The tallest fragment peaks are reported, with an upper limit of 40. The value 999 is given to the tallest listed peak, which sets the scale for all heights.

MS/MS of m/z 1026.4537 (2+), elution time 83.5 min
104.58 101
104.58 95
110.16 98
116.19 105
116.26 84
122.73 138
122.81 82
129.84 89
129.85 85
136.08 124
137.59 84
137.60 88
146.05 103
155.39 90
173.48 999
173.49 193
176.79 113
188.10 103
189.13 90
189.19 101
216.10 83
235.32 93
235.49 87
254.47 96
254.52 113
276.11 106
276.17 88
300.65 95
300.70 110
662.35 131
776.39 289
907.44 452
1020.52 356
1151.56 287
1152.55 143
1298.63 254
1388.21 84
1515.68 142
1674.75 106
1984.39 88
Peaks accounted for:
ion	m/z
y6+	662.35
y7+	776.39
y8+	907.44
y9+	1020.52
y10+	1151.56
y11+	1298.63
y13+	1515.68
b2+	216.10
a2+	188.10
immonium Y	136.08
Candidate: NTYGTGC(cam)FMLMNTGTEVR (high, 90%)
Mods: carbamidomethylation on C7; Molecular formula: C85H134N24O29S3; Calculated mass: 2050.8911 Da; Intensity explained: 36%; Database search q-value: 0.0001; Organism: Nitratidesulfovibrio vulgaris; Residues whose order the peaks leave open: N1-T2, Y3-T5, G6-C7, T13-R18

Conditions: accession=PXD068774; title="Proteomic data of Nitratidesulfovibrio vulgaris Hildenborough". The sample derives from Nitratidesulfovibrio vulgaris str. Hildenborough. Recorded for this sample: strain: Hildenborough DSM 644; material: whole cell pellet; treatment: no sulfamethoxazole; dose: 0 µM; medium: hydrogen, acetate, sulfate; time: day 31, late stationary phase; extract: tryptic digest of crude extract. Peptides were produced with trypsin as the protease. Setup: Orbitrap Fusion, HCD.